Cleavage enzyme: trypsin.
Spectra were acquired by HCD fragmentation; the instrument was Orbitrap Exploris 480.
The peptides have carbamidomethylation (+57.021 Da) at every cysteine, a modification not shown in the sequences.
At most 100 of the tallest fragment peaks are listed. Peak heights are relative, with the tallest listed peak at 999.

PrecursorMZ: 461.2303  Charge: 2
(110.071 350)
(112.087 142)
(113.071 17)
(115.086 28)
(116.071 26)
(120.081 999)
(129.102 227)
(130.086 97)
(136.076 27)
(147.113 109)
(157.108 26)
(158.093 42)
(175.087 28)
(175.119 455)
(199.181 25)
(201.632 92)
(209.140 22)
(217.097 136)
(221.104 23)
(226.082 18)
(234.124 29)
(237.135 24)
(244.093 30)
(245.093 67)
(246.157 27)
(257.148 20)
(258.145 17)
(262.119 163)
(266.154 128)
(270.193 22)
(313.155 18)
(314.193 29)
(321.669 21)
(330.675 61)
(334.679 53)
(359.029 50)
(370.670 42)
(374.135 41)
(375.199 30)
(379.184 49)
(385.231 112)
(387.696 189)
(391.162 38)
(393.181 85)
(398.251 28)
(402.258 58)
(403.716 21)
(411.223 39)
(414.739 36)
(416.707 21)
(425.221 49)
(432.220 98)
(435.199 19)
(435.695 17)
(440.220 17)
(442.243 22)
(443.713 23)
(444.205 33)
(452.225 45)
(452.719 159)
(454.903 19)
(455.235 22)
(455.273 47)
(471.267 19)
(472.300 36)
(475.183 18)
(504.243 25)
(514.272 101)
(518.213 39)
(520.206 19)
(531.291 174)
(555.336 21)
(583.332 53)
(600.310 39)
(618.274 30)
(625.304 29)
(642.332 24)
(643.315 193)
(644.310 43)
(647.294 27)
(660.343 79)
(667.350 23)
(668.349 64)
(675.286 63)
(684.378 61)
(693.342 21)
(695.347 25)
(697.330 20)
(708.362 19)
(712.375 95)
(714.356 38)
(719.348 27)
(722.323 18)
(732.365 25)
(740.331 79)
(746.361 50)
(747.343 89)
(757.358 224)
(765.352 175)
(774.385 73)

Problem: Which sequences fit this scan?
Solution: FNEEARR - very high, 98%

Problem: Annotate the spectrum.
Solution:
  175.119 y1
  402.258 y3
  266.154 y4^2+
  660.343 y5
  330.675 y5^2+
  774.385 y6
  387.696 y6^2+
  262.119 b2
  391.162 b3
  520.206 b4
  747.343 b6
  157.108 y1-H2O
  158.093 y1-NH3
  314.193 y2-NH3
  385.231 y3-NH3
  514.272 y4-NH3
  257.148 y4-H2O^2+
  642.332 y5-H2O
  643.315 y5-NH3
  321.669 y5-H2O^2+
  757.358 y6-NH3
  379.184 y6-NH3^2+
  245.093 b2-NH3
  374.135 b3-NH3
  234.124 a2
  719.348 a6
  452.225 p-H2O^2+
  452.719 p-NH3^2+
  226.082 internal-NE-H2O
  244.093 internal-NE
  112.087 imm(R-NH3)
  120.081 imm(F)